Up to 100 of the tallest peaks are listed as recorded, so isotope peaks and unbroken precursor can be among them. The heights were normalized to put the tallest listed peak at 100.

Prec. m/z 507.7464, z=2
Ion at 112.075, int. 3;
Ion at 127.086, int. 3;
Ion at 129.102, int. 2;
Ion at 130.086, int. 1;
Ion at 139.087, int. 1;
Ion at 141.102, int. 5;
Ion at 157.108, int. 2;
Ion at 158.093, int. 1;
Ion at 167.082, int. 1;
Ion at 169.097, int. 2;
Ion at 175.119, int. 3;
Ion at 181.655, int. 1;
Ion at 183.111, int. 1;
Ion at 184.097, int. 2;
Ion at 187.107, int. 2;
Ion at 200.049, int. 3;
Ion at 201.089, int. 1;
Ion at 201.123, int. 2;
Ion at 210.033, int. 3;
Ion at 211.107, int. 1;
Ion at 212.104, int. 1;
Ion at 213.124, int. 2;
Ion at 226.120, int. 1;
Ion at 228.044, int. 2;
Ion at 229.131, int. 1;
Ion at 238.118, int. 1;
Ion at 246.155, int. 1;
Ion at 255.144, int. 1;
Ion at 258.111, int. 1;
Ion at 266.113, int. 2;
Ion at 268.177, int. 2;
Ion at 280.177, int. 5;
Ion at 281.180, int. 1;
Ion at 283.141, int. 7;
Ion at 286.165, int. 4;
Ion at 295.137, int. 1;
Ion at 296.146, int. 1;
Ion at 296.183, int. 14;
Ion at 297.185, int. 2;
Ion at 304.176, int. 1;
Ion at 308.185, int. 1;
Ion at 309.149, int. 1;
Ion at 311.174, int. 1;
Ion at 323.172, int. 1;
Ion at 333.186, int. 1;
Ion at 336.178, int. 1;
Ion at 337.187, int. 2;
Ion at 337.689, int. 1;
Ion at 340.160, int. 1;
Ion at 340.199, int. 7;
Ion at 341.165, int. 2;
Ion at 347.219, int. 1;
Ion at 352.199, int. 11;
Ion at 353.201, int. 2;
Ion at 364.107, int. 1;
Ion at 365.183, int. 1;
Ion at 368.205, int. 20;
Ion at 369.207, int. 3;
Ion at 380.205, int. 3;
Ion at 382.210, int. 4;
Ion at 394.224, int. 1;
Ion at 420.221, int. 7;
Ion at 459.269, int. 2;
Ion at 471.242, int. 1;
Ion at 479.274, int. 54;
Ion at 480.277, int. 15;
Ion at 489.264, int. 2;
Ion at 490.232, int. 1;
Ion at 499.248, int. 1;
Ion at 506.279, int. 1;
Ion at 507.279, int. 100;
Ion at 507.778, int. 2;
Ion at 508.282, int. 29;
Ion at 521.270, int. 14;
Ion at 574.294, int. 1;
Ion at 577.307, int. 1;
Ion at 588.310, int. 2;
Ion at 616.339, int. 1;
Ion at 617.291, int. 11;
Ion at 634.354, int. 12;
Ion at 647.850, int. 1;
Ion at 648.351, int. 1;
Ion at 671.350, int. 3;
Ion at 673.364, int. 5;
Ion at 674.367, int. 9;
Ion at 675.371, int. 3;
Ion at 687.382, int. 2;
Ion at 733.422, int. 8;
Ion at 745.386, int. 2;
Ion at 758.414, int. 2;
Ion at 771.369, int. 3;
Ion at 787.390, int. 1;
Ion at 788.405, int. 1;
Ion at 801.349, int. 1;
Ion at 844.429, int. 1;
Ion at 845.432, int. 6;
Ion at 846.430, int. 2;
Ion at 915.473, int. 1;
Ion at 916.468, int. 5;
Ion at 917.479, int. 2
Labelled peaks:
175.119 → y(1) +R
459.269 → y(5)
574.294 → y(6) +D
671.350 → y(7) +P
336.178 → y(7)^2
157.108 → y(1)-18
158.093 → y(1)-17
211.107 → b(2)-18
201.123 → a(2)
Best candidate: EVDPDGAVGR - 90%
Mods: none; Formula: C41H67N13O17; Mass error: +0.5 ppm; Intensity explained: 3%; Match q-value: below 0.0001; Measured neutral mass: 1013.478 Da; Residues whose order the peaks leave open: E1-D3, G6-G9

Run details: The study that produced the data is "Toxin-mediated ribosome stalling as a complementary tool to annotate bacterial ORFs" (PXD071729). Origin (species): Mycobacterium tuberculosis H37Rv. Digestion: trypsin. Note that the instrument was Orbitrap Eclipse.